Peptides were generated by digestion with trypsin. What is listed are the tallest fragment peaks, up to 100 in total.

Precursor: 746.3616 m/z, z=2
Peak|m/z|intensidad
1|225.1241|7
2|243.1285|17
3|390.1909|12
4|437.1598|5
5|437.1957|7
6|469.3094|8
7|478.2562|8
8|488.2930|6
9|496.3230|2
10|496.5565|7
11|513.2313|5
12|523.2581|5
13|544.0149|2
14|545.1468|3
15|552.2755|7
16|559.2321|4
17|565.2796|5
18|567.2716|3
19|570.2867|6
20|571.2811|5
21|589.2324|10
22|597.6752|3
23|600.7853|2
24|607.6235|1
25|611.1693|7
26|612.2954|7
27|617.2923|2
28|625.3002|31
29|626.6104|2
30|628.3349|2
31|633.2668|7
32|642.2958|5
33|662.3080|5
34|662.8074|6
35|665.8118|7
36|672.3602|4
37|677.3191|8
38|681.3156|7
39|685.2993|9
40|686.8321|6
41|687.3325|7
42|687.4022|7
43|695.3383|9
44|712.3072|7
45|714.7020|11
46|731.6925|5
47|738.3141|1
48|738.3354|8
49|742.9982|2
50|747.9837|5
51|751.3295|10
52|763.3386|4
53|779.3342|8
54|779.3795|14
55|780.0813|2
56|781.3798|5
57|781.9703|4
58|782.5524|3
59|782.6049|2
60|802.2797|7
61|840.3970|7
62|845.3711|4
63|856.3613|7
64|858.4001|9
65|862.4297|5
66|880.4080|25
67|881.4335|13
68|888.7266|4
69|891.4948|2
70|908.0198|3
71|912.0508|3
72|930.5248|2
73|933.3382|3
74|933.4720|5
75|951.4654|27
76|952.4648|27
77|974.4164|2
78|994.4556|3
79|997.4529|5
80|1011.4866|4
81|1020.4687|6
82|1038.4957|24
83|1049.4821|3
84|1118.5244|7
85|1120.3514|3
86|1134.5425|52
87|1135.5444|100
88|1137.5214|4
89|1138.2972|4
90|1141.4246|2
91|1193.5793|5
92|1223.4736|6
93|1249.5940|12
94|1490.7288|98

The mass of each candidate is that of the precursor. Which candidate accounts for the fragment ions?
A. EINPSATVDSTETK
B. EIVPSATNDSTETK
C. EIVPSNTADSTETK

Answer: A
Matches (b and y ions) = 10 for A, 4 for B and 4 for C.

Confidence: 99%
Fragment matches: 225.1241: b2-H2O; 390.1909: y7^2; 437.1957: b4-NH3; 478.2562: y4; 523.2581: b5-H2O; 565.2796: y5; 612.2954: b6; 625.3002: y12^2; 662.3080: y6-H2O; 695.3383: b7-H2O; 779.3795: y7; 862.4297: y8-H2O; 951.4654: y9; 952.4648: y9 M+1; 997.4529: b10-NH3; 1020.4687: y10-H2O; 1038.4957: y10; 1118.5244: y11-NH3; 1135.5444: y11; 1249.5940: y12